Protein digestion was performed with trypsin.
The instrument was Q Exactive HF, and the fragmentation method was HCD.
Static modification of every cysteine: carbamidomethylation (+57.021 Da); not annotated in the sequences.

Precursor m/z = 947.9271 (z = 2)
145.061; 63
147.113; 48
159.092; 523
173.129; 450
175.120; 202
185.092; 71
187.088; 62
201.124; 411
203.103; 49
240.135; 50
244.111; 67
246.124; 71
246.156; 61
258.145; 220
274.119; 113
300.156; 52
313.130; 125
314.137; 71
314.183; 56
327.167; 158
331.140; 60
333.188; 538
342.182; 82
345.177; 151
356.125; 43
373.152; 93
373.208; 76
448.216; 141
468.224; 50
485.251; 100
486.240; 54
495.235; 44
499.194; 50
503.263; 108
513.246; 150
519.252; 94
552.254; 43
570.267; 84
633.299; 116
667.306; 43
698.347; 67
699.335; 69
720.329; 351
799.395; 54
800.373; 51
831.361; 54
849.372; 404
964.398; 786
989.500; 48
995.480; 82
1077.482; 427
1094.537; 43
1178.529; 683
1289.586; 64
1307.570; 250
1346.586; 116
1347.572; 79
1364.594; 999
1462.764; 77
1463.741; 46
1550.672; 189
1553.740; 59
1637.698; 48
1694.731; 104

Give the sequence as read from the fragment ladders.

For precursor m/z 947.9271 and charge 2+: neutral mass 1893.840 Da.

For the y series, read from the C-terminus and start from water plus a proton (19.018):
y1 175.120: +156.102 = R
y2 246.156: +71.036 = A
y3 333.188: +87.032 = S
y4 448.216: +115.028 = D
y5 519.252: +71.036 = A
y6 633.299: +114.047 = N
y7 720.329: +87.030 = S
y8 849.372: +129.043 = E
y9 964.398: +115.026 = D
y10 1077.482: +113.084 = L/I
y11 1178.529: +101.047 = T
y12 1307.570: +129.041 = E
y13 1364.594: +57.024 = G
y14 1550.672: +186.078 = W
y15 1637.698: +87.026 = S
y16 1694.731: +57.033 = G
Mass difference, last y ion to MH+: 200.12 = a gap that may be L/I + S, or T + V (this step gives no order)

b series, read from the N-terminus, beginning at a proton (1.007):
b2 201.124: +200.117 = a gap that may be L/I + S, or T + V (this step gives no order)
b3 258.145: +57.021 = G
b4 345.177: +87.032 = S

Sequence with mass gaps: (200.117 Da)GSWGETLDESNADSAR. L stands for leucine or isoleucine, which have the same mass.

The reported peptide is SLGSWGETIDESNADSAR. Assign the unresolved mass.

200.117: SL, 200.116 by calculation
Its calculated mass is 1893.834 Da, and the precursor gives 1893.840.

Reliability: confident, 99%
Fragment assignments: y1 (175.120); y2 (246.156); y3 (333.188); y4 (448.216); y5 (519.252); y6 (633.299); y7 (720.329); y8 (849.372); y9 (964.398); y10 (1077.482); y11 (1178.529); y12 (1307.570); y13 (1364.594); y14 (1550.672); y15 (1637.698); y16 (1694.731); b2 (201.124); b3 (258.145); b4 (345.177); y8-H2O (831.361); y13-H2O (1346.586); y13-NH3 (1347.572); b3-H2O (240.135); b4-H2O (327.167); b5-H2O (513.246); b6-H2O (570.267); a2 (173.129); internal GS (145.061); internal SW-CO (246.124); internal SW (274.119); internal GSW-H2O (313.130); internal GSW (331.140); internal WGE (373.152); imm. W (159.092)